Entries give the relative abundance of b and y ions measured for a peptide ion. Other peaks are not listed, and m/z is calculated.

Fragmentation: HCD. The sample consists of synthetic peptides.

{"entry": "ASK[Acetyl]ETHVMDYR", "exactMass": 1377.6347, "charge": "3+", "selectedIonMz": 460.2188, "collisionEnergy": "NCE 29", "Mz": [1050.467,921.425,820.377,683.318,654.306,610.790,584.250,525.737,461.216,453.209,410.692,348.669,338.182,175.119,159.076], "intensity": [900,1500,1400,3201,4500,4399,4500,2100,1600,1000,1300,200,10000,1000,1500], "label": ["y8","y7","y6","y5","y10 2+","y9 2+","y4","y8 2+","y7 2+","y3","y6 2+","b6 2+","y2","y1","b2"]}

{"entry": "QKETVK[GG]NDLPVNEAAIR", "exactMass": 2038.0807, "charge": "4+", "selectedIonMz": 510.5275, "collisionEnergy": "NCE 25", "Mz": [1170.611,869.484,805.413,772.431,740.891,727.392,683.870,673.363,634.336,606.323,586.320,585.809,559.320,537.278,529.267,494.263,487.251,435.246,430.277,423.226,390.875,359.240,337.185,288.203,280.164,215.642,175.119], "intensity": [700,1100,1600,1100,2800,900,3401,10000,2200,300,5898,7798,5098,600,1000,300,400,1700,8398,1400,500,9600,1400,2000,300,400,1200], "label": ["b9","y8","b13 2+","y7","b12 2+","y12 2+","b11 2+","y6","b10 2+","y11 2+","b5","b9 2+","y5","b13 3+","b8 2+","b12 3+","b4","y8 2+","y4","b10 3+","b9 3+","y3","y6 2+","y2","y5 2+","y4 2+","y1"]}

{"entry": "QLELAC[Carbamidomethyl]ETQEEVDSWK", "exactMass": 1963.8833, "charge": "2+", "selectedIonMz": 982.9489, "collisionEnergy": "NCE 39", "Mz": [1481.621,1410.584,1250.554,1121.511,1020.463,892.405,763.362,634.320,535.251,484.277,420.224,371.193,333.192,242.150,147.113], "intensity": [345,690,690,1897,345,2069,3103,3621,6895,345,7588,10000,5347,8965,4482], "label": ["y12","y11","y10","y9","y8","y7","y6","y5","y4","b4","y3","b3","y2","b2","y1"]}